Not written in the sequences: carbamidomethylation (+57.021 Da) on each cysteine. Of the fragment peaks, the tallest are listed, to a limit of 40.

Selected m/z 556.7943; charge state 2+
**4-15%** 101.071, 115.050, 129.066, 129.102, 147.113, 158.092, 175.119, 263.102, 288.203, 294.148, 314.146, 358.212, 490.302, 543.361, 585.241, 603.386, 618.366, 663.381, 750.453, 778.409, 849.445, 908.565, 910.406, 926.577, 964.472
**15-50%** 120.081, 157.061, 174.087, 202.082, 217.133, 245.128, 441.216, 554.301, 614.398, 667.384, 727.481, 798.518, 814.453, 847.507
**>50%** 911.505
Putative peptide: NSPFILFM(+15.99)K
P(correct): 99%
Modifications: oxidation on M8 | Theoretical neutral mass: 1111.5736 Da | Intensity explained: 66% | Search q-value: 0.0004 | Neutral mass: 1111.574 Da
Peaks accounted for: y1 (147.113); y2 (294.148); y3 (441.216); y4 (554.301); y5 (667.384); y6 (814.453); y7 (911.505); b2 (202.082); y1-H2O (129.102); y4-CH4SO (490.302); y5-CH4SO (603.386); y6-CH4SO (750.453); y7-CH4SO (847.507); a2 (174.087); int PF-CO (217.133); int PF (245.128); int PFI (358.212); int PFILF (618.366); imm. F (120.081)

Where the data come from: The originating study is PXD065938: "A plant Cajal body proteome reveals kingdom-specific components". Sample origin: Nicotiana benthamiana. Sample conditions: material: leaf nuclear fractions and isolated Cajal bodies; extract: fluorescence-activated sorted nuclei and particles, crosslink reversed; method: label-free, Orbitrap Exploris 480, top20 HCD; pooled peak list. Protein digestion was performed with trypsin. The software merged each recognised isotope cluster into one peak at charge 1.